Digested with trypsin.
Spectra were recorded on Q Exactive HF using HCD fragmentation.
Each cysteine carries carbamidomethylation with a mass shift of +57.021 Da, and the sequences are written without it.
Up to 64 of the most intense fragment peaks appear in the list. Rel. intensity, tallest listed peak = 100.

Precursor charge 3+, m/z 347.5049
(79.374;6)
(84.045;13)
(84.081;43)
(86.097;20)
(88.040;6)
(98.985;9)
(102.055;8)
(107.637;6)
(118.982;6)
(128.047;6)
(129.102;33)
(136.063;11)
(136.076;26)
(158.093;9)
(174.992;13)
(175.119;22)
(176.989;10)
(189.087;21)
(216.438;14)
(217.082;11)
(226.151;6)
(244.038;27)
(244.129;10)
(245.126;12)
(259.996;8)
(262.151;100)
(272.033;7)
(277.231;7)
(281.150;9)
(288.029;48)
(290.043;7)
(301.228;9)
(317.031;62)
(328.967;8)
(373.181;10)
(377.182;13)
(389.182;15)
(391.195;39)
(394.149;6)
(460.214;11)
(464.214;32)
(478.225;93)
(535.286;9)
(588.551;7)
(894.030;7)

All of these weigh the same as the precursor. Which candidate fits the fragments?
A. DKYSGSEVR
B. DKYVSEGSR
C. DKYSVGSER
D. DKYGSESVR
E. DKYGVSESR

Answer E: DKYGVSESR. Matched b and y fragment ions: 2 for A, 3 for B, 3 for C, 3 for D and 6 for E.

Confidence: 99%
Annotation: 262.151 = y2; 478.225 = y4; 84.081 = imm(K-NH3); 391.195 = y3; 464.214 = b4; 136.076 = imm(Y); 175.119 = y1; 189.087 = internal SE-CO; 389.182 = b3-H2O; 84.045 = imm(E-H2O); 245.126 = y2-NH3; 460.214 = y4-H2O; 217.082 = internal SE; 373.181 = y3-H2O; 244.129 = b2; 158.093 = y1-NH3; 102.055 = imm(E); 88.040 = a1